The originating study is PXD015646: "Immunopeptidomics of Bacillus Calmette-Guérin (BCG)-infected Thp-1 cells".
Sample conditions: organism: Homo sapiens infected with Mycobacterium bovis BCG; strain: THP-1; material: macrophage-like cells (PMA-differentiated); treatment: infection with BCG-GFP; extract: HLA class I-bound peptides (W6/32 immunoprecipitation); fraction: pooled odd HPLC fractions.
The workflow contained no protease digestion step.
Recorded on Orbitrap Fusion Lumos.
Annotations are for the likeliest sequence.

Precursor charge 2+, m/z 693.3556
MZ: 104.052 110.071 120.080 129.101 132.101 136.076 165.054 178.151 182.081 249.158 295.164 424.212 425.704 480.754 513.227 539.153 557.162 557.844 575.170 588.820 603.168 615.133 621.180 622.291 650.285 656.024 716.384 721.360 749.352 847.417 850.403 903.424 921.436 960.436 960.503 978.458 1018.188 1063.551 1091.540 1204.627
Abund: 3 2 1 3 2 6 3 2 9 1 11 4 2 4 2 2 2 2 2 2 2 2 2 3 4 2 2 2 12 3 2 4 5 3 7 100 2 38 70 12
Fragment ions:
182.081 y1 +Y
295.164 y2 +L
513.227 b4
650.285 b5 +H
749.352 b6 +V
850.403 b7 +T
425.704 b7++
921.436 b8 +A
978.458 b9 +G
1091.540 b10 +L
1204.627 b11 +L
903.424 b8-H2O
622.291 a5
721.360 a6
1063.551 a10
104.052 imm. M
110.071 imm. H
120.080 imm. F
136.076 imm. Y
ID: MPFHHVTAGLLY [0.99]
Mass error: +0.3 ppm
Matched intensity: 85%
Cleavages seen: 8 of 11
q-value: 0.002
Source protein: Calcium-binding protein 8 (CALN1, Q9BXU9)
Location: 43-54
Observed mass: 1384.697 Da